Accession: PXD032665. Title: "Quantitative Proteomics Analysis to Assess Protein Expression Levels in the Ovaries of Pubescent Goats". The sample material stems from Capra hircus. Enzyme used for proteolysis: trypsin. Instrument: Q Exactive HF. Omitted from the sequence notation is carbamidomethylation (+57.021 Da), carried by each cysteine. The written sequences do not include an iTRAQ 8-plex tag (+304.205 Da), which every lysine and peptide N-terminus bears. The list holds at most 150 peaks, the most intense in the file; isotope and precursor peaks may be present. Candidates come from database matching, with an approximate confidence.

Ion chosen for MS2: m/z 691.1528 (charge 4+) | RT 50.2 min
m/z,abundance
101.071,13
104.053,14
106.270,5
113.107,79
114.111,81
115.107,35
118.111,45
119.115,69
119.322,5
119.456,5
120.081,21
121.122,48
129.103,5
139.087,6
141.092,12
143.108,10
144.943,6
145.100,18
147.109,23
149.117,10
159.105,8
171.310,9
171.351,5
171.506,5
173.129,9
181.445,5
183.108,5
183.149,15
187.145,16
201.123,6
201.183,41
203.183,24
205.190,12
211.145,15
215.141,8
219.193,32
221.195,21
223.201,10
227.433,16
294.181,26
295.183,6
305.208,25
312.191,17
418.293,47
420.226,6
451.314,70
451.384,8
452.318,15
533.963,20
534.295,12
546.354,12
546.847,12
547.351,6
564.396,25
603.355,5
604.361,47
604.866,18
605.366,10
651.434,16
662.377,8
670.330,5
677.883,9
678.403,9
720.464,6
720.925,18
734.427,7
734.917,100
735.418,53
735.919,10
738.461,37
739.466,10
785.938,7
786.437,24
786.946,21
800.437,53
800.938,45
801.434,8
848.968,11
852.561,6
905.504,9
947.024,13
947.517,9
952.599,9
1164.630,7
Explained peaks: 451.314 (y1 +K), 564.396 (y2 +L), 651.434 (y3 +S), 738.461 (y4 +S), 952.599 (y6 +TI), 418.293 (b1 +L), 546.354 (b2 +Q), 546.847 (b5++ +GGK), 604.361 (b6++ +D), 734.917 (b8++ +FN), 800.437 (b9++ +M), 848.968 (b10++ +P), 905.504 (b11++ +L), 947.024 (b12-H2O++), 173.129 (internal IS-CO), 183.149 (internal PL-CO), 201.123 (internal IS), 211.145 (internal PL), 294.181 (internal PLT-H2O), 312.191 (internal PLT), 662.377 (internal GGKD), 101.071 (imm Q), 104.053 (imm M), 305.208 (whole tag), 113.107 (reporter ion), 114.111 (reporter ion), 115.107 (reporter ion), 118.111 (reporter ion), 119.115 (reporter ion), 121.122 (reporter ion), 295.183 (internal PLT-H2O isotope), 452.318 (y1 isotope), 547.351 (b5++ isotope), 604.866 (b6++ isotope), 605.366 (b6++ 2nd isotope), 735.418 (b8++ isotope), 735.919 (b8++ 2nd isotope), 739.466 (y4 isotope), 800.938 (b9++ isotope), 801.434 (b9++ 2nd isotope)
Match: LQGGKDFNMPLTISSLK (0.99)
Molecular formula: C103[13C]21H209N30[15N]3O34S
Calculated monoisotopic mass: 2760.5976 Da
Error: -5.6 ppm
Explained intensity: 69%
Bond coverage: 12 of 16
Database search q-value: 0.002
Source protein: PDZ and LIM domain 5 (PDLIM5, A0A452DY60)
Organism: Capra hircus
Observed mass: 2760.582 Da
Stretches of unproven order: G3-K5, F7-N8, T12-I13